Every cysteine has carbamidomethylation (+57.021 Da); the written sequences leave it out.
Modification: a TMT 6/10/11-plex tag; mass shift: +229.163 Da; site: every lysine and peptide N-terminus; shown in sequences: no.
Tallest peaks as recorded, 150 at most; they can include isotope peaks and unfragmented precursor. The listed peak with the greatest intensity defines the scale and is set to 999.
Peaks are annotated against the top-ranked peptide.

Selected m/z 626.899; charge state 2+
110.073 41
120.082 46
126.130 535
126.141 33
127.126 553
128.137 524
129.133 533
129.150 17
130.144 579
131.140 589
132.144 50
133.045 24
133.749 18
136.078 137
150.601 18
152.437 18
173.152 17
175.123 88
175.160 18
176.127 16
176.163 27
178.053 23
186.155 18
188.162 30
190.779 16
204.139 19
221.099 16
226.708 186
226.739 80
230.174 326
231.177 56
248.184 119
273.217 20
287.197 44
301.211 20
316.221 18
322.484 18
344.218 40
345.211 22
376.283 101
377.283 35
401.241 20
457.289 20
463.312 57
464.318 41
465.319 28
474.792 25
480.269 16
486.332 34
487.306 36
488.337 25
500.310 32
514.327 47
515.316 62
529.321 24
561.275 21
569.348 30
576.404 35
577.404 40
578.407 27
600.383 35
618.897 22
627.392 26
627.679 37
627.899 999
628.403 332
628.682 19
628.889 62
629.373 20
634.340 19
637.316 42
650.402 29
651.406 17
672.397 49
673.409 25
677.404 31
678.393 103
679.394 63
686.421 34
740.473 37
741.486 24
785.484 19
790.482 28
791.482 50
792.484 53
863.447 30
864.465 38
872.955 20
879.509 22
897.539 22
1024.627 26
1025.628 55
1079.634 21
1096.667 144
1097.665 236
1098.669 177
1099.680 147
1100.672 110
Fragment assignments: 126.130 is reporter | 127.126 is reporter | 128.137 is reporter | 129.133 is reporter | 130.144 is reporter | 131.140 is reporter | 132.144 is reporter iso1 | 136.078 is Y immonium | 230.174 is tag ion | 231.177 is tag ion iso1 | 287.197 is b1 | 316.221 is a2 | 344.218 is b2 | 376.283 is y1 | 377.283 is y1 iso1 | 401.241 is b3 | 463.312 is y2 | 474.792 is y7-18(2+) | 486.332 is a4 | 514.327 is b4 | 576.404 is y3 | 677.404 is b5 | 790.482 is b6
Candidates, best first:
1. GGGLYLSK (prob. 0.99)
Modified residues: only the fixed ones | Theoretical neutral mass: 1251.7593 Da | Matched intensity: 49% | Cleavages seen: 7 of 7 | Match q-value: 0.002 | Measured neutral mass: 1251.783 Da | Stretches of unproven order: none

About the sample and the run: The biological source of the sample is Arabidopsis thaliana. Conditions of this sample: material: whole seedlings. The proteins were cleaved with trypsin. Fragmentation by HCD; spectra measured on Q Exactive.